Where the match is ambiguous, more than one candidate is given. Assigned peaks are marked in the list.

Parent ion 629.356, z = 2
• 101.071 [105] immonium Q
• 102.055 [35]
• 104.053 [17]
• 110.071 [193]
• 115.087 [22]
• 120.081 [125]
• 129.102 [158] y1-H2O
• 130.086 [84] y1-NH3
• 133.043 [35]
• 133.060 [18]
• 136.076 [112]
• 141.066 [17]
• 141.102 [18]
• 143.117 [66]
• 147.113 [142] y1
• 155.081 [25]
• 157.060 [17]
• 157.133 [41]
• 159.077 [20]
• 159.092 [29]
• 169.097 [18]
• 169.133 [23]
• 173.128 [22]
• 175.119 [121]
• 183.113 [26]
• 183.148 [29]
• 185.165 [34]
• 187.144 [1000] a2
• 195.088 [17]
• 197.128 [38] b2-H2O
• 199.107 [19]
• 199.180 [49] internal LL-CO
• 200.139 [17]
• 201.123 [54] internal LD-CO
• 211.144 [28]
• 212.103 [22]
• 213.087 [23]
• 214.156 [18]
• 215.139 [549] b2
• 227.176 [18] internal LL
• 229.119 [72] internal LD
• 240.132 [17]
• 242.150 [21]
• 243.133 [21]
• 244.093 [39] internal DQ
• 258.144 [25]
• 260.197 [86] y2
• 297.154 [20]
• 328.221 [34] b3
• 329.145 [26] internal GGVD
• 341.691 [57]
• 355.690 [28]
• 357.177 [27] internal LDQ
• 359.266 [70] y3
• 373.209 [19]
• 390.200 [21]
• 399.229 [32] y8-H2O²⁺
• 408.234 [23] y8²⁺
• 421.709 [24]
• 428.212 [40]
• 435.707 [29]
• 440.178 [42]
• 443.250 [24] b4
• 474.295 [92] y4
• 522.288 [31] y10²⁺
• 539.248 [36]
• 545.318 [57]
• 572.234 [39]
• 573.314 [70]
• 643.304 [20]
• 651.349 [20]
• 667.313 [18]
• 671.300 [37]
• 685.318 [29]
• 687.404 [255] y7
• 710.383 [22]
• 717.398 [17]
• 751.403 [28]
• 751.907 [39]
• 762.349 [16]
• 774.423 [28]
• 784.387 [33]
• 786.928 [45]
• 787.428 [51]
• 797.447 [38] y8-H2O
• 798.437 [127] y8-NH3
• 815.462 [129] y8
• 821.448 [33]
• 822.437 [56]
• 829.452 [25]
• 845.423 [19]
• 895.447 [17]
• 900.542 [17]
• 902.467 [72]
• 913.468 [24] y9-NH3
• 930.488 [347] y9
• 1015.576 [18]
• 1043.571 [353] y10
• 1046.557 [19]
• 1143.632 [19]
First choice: TLLDQGGVDVLK
Estimated confidence: 0.99
Elemental formula: C55H96N14O19
Monoisotopic mass: 1256.6976 Da
Intensity explained: 62%
Bond coverage: 8 of 11
From protein: Cytochrome P450 4F3 (Cyp4f3, Q99N16)
Protein positions: 277-288
Organism: Mus musculus
Precursor neutral mass: 1256.697 Da
Stretches of unproven order: T1-L2, G6-V8

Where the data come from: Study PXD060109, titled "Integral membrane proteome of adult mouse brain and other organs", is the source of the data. Source organism: Mus musculus. Digestion was done with trypsin.